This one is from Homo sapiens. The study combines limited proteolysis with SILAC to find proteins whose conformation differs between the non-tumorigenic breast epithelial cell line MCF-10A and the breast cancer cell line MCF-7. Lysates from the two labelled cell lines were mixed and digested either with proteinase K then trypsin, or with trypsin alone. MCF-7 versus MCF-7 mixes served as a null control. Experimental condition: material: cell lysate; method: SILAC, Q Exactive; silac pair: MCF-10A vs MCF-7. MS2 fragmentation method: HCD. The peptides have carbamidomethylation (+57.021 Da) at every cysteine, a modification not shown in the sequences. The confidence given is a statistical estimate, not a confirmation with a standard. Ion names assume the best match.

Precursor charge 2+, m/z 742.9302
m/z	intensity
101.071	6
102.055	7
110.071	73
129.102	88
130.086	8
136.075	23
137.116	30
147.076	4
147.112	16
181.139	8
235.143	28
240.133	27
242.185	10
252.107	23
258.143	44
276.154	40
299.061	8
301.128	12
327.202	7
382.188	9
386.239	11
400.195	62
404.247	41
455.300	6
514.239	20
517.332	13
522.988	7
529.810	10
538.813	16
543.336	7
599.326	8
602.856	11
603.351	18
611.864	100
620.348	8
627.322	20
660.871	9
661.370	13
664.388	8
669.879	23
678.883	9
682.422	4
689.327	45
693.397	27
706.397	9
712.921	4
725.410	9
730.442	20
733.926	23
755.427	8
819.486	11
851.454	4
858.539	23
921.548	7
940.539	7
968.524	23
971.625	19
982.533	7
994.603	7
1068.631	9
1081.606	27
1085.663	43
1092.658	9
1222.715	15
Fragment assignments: 147.112: y1; 276.154: y2; 404.247: y3; 517.332: y4; 730.442: y6; 858.539: y7; 971.625: y8; 1085.663: y9; 543.336: y9 2+; 1222.715: y10; 611.864: y10 2+; 693.397: y11 2+; 400.195: b3; 514.239: b4; 627.322: b5; 755.427: b6; 968.524: b8; 1081.606: b9; 669.879: b11 2+; 129.102: y1-H2O; 130.086: y1-NH3; 258.143: y2-H2O; 386.239: y3-H2O; 1068.631: y9-NH3; 602.856: y10-H2O 2+; 603.351: y10-NH3 2+; 382.188: b3-H2O; 851.454: b7-H2O; 660.871: b11-H2O 2+; 661.370: b11-NH3 2+; 235.143: a2; 599.326: a5; 733.926: precursor-H2O 2+; 242.185: internal LK; 252.107: internal HN; 301.128: internal YH; 327.202: internal NVI; 102.055: imm. E; 110.071: imm. H; 136.075: imm. Y
Call: VYHNLKNVIKEK, secure
PTMs: none; Molecular formula: C68H113N19O18; Intensity explained: 79%; Backbone bonds with an ion: 10 of 11; Species: Homo sapiens; Precursor neutral mass: 1483.846 Da